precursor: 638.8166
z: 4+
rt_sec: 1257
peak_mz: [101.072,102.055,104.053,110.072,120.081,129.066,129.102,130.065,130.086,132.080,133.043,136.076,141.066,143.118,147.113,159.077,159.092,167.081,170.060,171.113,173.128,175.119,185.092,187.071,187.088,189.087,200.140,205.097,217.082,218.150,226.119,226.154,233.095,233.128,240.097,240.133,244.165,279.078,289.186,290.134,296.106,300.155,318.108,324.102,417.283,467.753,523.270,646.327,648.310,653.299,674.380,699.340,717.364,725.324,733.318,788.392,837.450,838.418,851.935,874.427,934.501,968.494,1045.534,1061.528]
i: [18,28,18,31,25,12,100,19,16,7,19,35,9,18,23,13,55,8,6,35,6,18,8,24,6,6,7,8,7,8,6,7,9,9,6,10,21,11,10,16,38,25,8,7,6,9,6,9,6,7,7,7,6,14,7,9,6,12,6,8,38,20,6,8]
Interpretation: LGEMWSEQSAKDKQPYEQKAAK
Reliability: 0.99
Modifications: none; Chemical formula: C111H174N30O37S; Precursor mass error: -0.2 ppm; Intensity explained: 52%; Backbone bonds with an ion: 11 of 21; Protein: High mobility group protein B2 (HMGB2, P26583); Precursor neutral mass: 2551.237 Da; Residues the ladder does not order: L1-G2, S6-Q14, E17-Q18
Peak assignments:
129.102 → y1-H2O
159.092 → immonium W
934.501 → y8
136.076 → immonium Y
171.113 → b2
102.055 → immonium E
300.155 → b3
147.113 → y1
968.494 → y17(2+)
104.053 → immonium M
143.118 → a2
101.072 → immonium Q
130.086 → y1-NH3
289.186 → y3
467.753 → y8(2+)
1061.528 → y18(2+)
218.150 → y2
674.380 → y6
200.140 → y2-H2O
851.935 → y15-NH3(2+)
1045.534 → y9-NH3
837.450 → y7
523.270 → y9-NH3(2+)
417.283 → y4

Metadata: Biological source: Homo sapiens. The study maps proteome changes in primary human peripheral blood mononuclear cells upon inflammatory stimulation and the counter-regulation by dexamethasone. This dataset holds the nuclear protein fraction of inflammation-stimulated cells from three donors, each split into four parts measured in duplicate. Recorded for this sample: material: peripheral blood mononuclear cells; treatment: inflammatory stimulation; extract: nuclear proteins; method: Q Exactive LC-MS/MS. Proteins were proteolysed with trypsin. Fragmentation mode: HCD.